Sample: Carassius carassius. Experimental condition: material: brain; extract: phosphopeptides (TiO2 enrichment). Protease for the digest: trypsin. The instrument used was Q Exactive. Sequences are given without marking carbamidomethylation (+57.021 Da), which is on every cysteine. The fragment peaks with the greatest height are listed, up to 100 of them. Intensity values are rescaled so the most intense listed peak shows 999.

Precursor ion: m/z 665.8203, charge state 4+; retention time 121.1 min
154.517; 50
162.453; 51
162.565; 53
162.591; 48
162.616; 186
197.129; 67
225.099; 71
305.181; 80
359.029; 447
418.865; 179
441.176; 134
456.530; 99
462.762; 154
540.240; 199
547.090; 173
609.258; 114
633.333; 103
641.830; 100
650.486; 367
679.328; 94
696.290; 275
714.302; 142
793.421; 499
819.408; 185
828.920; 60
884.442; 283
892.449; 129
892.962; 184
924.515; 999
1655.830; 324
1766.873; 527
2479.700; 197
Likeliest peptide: HSTDVSSYQEMIHQLENDLKGTK
Reliability: probable
PTMs: none; Chemical formula: C112H178N32O41S; Mass error: -1.0 ppm; Intensity explained: 36%; Protein: Neurofilament medium polypeptide-like (LOC113107039, A0A6P6PV22); Residues: 326-348; Observed mass: 2659.252 Da; Order taken from the database: H1-S2, T3-D4, E10-I12, H13-K20, G21-K23
Annotation:
| m/z | ion |
|---|---|
| 1766.873 | y15-NH3 |
| 1655.830 | y14 |
| 696.290 | b7-H2O |
| 540.240 | b5 |
| 819.408 | y14-H2O^2 |
| 714.302 | b7 |
| 441.176 | b4 |
| 892.449 | y15^2 |
| 609.258 | b6-H2O |
| 633.333 | y11-NH3^2 |
| 641.830 | y11^2 |
| 305.181 | y3 |
| 225.099 | b2 |